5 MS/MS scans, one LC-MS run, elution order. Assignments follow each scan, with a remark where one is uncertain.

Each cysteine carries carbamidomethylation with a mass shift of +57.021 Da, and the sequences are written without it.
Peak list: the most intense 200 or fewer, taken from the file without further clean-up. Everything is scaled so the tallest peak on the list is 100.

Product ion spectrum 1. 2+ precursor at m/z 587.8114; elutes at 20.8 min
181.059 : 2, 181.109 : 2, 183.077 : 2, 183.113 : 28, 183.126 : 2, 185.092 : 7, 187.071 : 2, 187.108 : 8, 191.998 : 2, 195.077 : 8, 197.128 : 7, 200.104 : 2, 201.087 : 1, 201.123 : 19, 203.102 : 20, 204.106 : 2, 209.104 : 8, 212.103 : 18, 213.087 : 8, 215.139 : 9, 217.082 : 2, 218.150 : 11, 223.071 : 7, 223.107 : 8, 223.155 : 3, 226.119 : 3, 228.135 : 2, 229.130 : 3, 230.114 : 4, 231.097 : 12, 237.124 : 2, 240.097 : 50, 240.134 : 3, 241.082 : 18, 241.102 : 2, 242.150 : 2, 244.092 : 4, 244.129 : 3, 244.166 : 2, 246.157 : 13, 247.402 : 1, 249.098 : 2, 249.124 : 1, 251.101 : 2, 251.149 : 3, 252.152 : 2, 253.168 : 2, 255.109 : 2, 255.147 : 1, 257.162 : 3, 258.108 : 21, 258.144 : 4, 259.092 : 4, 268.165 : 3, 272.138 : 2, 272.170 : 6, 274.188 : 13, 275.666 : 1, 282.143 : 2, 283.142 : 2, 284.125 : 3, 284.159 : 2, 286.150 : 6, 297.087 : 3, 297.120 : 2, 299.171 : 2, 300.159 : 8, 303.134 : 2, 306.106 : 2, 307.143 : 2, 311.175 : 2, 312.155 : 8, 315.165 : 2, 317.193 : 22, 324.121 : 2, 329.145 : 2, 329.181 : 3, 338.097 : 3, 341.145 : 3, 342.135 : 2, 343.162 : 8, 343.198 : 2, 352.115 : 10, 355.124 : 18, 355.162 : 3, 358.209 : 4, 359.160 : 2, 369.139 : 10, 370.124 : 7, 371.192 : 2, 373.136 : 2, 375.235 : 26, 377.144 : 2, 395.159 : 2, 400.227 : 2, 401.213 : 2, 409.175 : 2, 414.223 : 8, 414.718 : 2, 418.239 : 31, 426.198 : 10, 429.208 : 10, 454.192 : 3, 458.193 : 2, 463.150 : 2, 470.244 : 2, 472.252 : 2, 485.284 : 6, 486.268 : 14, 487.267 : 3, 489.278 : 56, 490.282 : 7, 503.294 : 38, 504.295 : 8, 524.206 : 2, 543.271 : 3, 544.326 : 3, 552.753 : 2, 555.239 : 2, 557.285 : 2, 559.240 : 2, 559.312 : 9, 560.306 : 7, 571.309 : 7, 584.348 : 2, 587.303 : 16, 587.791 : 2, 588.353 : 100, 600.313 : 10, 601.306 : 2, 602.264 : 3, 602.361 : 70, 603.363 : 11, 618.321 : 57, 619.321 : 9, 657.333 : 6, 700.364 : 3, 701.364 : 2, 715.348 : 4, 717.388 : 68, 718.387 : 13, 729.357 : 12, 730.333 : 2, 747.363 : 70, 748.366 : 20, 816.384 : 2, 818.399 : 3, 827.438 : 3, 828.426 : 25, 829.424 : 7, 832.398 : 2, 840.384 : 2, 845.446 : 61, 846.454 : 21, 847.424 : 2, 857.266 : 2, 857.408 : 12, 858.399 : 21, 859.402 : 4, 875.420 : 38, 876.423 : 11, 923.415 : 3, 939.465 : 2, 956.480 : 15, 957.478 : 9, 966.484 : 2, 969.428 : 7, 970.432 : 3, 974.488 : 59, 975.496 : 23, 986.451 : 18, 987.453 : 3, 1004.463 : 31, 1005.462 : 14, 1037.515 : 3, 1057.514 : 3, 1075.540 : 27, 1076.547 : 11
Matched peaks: b2-H2O at 183.113, b2 at 201.123, y2-NH3 at 257.162, y2 at 274.188, b3-H2O at 312.155, int VQT at 329.181, int QDV at 343.162, int EQD-H2O at 355.124, y3-NH3 at 358.209, int EQD at 373.136, y3 at 375.235, y7-H2O^2+ at 414.223, y7-NH3^2+ at 414.718, y4-H2O at 485.284, y4-NH3 at 486.268, y4-NH3 13C at 487.267, y4 at 503.294, y4 13C at 504.295, b5-H2O at 555.239, y5-H2O at 584.348, y5 at 602.361, y5 13C at 603.363, y6-NH3 at 700.364, y6-NH3 13C at 701.364, y6 at 717.388, y6 13C at 718.387, y7-H2O at 827.438, y7-NH3 at 828.426, y7-NH3 13C at 829.424, y7 at 845.446, y7 13C at 846.454, y8-H2O at 956.480, y8-H2O 13C at 957.478, y8 at 974.488, y8 13C at 975.496, y9 at 1075.540, y9 13C at 1076.547
Top candidate: VTEQDVQTVR
Confidence: high
Matched intensity: 37%
Observed mass: 1173.608 Da
Looks chimeric with: GIEQEEATAAR (2+, m/z 587.79): y2 at 246.157, y3 at 317.193, y4 at 418.239, y5 at 489.278, y6 at 618.321, y7 at 747.363, y8 at 875.420, y9 at 1004.463

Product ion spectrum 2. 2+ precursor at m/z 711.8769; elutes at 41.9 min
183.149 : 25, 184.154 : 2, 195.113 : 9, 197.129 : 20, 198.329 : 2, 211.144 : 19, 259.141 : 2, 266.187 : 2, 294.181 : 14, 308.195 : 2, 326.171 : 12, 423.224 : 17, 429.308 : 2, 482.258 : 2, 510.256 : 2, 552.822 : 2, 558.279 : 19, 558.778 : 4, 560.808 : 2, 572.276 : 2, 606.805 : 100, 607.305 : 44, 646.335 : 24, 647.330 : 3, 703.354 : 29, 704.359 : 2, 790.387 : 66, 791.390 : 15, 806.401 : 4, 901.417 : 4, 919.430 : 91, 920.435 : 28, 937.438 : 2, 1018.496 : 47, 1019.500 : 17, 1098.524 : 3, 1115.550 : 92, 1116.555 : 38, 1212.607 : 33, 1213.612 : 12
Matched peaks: a2 at 183.149, a2 13C at 184.154, int PP at 195.113, int PV at 197.129, b2 at 211.144, y2-NH3 at 259.141, int PPV at 294.181, b3 at 308.195, int PVE at 326.171, int PPVE at 423.224, int PPVES at 510.256, y11^2+ at 558.279, y11^2+ 13C at 558.778, y12^2+ at 606.805, y12^2+ 13C at 607.305, y6 at 646.335, y7 at 703.354, y7 13C at 704.359, y8 at 790.387, y8 13C at 791.390, y9-H2O at 901.417, y9 at 919.430, y9 13C at 920.435, y10 at 1018.496, y10 13C at 1019.500, y11-NH3 at 1098.524, y11 at 1115.550, y11 13C at 1116.555, y12 at 1212.607, y12 13C at 1213.612
Top candidate: PLPPVESGPAAMTR
Confidence: very high
Matched intensity: 97%
Observed mass: 1421.739 Da

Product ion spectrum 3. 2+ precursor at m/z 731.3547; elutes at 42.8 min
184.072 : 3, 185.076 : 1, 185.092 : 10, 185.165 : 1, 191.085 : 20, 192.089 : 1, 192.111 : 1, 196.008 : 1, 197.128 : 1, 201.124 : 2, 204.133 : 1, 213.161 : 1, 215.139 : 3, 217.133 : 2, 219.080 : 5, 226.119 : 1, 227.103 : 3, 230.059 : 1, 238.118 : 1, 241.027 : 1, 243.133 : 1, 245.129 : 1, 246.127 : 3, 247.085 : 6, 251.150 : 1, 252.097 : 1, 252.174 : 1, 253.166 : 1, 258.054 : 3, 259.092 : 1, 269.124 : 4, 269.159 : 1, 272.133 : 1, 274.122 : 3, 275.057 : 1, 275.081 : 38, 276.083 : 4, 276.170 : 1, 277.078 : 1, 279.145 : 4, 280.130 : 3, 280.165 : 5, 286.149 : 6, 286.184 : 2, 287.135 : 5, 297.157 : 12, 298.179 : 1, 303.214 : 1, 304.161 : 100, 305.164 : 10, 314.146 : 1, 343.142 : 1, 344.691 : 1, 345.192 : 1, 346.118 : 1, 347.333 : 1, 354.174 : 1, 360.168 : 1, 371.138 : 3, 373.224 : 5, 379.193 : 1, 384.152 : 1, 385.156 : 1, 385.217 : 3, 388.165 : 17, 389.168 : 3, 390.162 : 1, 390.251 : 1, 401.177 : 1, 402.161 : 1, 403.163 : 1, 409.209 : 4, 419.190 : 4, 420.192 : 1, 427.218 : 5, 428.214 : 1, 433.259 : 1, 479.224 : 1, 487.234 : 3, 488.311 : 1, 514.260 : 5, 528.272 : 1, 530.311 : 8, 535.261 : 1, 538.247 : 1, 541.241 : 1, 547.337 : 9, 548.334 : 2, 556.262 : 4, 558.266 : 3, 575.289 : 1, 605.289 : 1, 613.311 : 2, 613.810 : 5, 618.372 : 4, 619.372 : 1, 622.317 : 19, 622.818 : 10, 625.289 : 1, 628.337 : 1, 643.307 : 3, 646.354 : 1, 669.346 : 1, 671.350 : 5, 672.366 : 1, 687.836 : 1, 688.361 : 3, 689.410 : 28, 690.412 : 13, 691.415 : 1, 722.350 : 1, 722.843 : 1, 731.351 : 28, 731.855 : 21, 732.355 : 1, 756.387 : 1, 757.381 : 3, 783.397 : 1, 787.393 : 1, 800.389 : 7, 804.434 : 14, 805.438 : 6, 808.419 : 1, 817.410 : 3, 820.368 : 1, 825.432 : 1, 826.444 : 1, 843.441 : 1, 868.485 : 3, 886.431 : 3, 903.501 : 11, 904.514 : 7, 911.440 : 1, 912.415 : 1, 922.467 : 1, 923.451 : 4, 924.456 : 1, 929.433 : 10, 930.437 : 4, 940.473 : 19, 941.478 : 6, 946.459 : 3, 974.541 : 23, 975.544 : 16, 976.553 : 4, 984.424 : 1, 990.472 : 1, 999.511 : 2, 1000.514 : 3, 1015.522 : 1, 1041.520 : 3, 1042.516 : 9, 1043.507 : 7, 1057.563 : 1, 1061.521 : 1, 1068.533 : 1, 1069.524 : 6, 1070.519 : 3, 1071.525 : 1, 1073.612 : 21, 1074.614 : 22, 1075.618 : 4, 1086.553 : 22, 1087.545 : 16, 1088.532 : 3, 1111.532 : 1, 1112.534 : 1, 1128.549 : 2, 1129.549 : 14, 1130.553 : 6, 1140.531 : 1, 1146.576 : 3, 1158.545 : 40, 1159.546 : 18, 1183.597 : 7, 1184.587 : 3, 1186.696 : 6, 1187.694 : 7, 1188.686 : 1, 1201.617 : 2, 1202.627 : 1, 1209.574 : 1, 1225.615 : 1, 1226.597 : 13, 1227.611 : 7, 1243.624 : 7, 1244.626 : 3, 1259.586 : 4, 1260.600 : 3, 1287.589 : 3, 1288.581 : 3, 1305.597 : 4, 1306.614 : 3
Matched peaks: int PS at 185.092, a2 at 191.085, a2 13C at 192.089, int SL at 201.124, int LE-CO at 215.139, b2 at 219.080, int LE at 243.133, int EE at 259.092, int RD at 272.133, y2-H2O at 286.149, y2-NH3 at 287.135, y2 at 304.161, y2 13C at 305.164, b4-H2O at 385.156, int LRD at 385.217, y3-H2O at 401.177, y3-NH3 at 402.161, y6^2+ at 409.209, y3 at 419.190, y3 13C at 420.192, int PSLE at 427.218, int ELRD at 514.260, int PSLEE at 556.262, y4-NH3 at 558.266, y4 at 575.289, y10-H2O^2+ at 613.311, y10-NH3^2+ at 613.810, y10^2+ at 622.317, y10^2+ 13C at 622.818, int PSLEEL at 669.346, y5-NH3 at 671.350, y11^2+ at 687.836, prec-H2O^2+ at 722.350, prec-NH3^2+ at 722.843, prec^2+ at 731.351, prec^2+ 13C at 731.855, prec^2+ 13C2 at 732.355, y6-NH3 at 800.389, y6 at 817.410, y7-NH3 at 929.433, y7-NH3 13C at 930.437, y7 at 946.459, y8-H2O at 1041.520, y8-NH3 at 1042.516, y9-NH3 at 1129.549, a10 at 1130.553, b10-H2O at 1140.531, y9 at 1146.576, b10 at 1158.545, b10 13C at 1159.546, y10-H2O at 1225.615, y10-NH3 at 1226.597, y10-NH3 13C at 1227.611, y10 at 1243.624, y10 13C at 1244.626, a11 at 1259.586, b11 at 1287.589, b11 13C at 1288.581
Top candidate: SMPSLEELRDER
Confidence: very high
Matched intensity: 46%
Observed mass: 1460.695 Da
Looks chimeric with: NCIVAVDAAPFKR (2+, m/z 730.89): b2 at 275.081, y2 at 303.214, b3 at 388.165, b4 at 487.234, y4 at 547.337, y5 at 618.372, y6 at 689.410, y7 at 804.434, y8 at 903.501, y9 at 974.541, y10 at 1073.612, y11 at 1186.696

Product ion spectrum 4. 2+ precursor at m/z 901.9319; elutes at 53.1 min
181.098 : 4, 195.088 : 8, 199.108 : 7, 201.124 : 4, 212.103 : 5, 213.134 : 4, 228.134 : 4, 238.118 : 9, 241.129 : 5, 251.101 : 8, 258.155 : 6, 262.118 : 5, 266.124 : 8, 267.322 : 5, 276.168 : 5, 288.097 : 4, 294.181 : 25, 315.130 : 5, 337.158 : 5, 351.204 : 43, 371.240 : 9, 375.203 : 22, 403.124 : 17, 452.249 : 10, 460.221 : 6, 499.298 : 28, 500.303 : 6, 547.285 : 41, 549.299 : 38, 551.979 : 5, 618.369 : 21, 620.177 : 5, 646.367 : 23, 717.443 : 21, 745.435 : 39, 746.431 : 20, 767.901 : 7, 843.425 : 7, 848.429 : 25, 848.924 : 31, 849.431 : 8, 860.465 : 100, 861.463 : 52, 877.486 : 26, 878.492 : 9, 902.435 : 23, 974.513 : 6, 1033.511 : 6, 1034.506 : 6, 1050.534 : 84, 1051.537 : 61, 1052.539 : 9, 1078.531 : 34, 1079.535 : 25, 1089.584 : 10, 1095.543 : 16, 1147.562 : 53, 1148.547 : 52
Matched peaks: nothing assigned
Top candidate: unknown
Observed mass: 1801.849 Da

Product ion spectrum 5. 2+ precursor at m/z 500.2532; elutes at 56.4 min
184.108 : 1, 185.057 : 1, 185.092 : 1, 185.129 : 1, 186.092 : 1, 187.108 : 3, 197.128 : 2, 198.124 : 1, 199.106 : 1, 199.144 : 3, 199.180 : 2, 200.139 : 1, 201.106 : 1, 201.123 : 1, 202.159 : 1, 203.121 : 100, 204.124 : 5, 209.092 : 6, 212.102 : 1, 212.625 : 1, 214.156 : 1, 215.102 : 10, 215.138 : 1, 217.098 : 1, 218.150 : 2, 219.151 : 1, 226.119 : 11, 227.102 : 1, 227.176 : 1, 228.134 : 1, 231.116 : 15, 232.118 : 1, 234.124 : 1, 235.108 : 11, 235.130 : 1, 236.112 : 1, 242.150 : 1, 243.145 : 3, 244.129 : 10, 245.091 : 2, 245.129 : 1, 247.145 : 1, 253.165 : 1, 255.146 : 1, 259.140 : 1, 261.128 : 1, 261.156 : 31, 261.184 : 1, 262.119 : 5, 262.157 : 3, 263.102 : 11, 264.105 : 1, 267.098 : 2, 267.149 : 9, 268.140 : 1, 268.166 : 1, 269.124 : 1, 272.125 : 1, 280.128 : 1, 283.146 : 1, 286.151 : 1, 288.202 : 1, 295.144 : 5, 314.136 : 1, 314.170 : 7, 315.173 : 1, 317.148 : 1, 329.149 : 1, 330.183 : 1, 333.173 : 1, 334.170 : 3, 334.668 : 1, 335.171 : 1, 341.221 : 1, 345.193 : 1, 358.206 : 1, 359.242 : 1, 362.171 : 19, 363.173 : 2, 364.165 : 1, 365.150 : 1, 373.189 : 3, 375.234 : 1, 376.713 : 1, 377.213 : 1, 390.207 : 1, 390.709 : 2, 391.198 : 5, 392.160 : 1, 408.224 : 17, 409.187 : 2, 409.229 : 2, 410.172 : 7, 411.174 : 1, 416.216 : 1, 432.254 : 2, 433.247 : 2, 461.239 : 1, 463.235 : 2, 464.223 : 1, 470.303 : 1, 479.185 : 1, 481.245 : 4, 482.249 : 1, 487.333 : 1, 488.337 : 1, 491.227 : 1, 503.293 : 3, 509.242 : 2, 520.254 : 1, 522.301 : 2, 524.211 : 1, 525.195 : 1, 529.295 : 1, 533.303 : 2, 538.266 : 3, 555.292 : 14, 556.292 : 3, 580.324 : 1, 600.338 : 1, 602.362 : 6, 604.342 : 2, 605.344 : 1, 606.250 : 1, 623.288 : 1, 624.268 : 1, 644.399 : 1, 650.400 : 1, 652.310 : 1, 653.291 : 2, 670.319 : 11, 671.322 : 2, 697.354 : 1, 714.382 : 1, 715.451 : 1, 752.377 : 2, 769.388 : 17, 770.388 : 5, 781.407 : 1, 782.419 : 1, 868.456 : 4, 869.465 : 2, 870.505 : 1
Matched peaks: int VD-CO at 187.108, int VV at 199.144, a2 at 203.121, a2 13C at 204.124, int VD at 215.102, b2 at 231.116, b2 13C at 232.118, int FN-CO at 234.124, int DF-CO at 235.108, int DF-CO 13C at 236.112, y2-H2O at 243.145, y2-NH3 at 244.129, y2 at 261.156, int FN at 262.119, y2 13C at 262.157, int DF at 263.102, int DF 13C at 264.105, int FF-CO at 267.149, int FF at 295.144, int VVD at 314.170, int VVD 13C at 315.173, b3 at 330.183, int VDF at 362.171, int VDF 13C at 363.173, y3-NH3 at 391.198, y3 at 408.224, int FFN at 409.187, y3 13C at 409.229, int DFF at 410.172, int DFF 13C at 411.174, int VVDF at 461.239, int VDFF at 509.242, int DFFN at 524.211, y4-NH3 at 538.266, y4 at 555.292, y4 13C at 556.292, y5-H2O at 652.310, y5-NH3 at 653.291, y5 at 670.319, y5 13C at 671.322, y6 at 769.388, y6 13C at 770.388, y7 at 868.456, y7 13C at 869.465
Top candidate: MVVDFFNK
Confidence: very high
Matched intensity: 77%
Observed mass: 998.492 Da

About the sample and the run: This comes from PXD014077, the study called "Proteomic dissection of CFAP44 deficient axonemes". The sample material stems from Leishmania mexicana MHOM/GT/2001/U1103. Peptides were produced with trypsin as the protease. Note that the data were acquired on Q Exactive with HCD fragmentation.